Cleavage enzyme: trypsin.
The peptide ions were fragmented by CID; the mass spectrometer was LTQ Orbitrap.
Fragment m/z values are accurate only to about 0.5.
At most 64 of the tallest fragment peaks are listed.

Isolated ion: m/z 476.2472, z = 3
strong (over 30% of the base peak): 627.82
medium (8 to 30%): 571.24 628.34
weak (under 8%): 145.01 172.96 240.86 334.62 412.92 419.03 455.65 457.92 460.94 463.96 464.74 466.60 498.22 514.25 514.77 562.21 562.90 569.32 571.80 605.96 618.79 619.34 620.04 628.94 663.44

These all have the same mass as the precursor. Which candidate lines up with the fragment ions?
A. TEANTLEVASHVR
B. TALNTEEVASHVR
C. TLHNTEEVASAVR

B, namely TALNTEEVASHVR. Totals of matched b and y ions: 6 for A, 9 for B and 5 for C.

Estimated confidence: 99%
Fragment annotation:
a2: 145.01
b2: 172.96
y11+++: 419.03
y8++: 463.96
y9++: 514.25
y10++: 571.24
y11++: 627.82
y12++: 663.44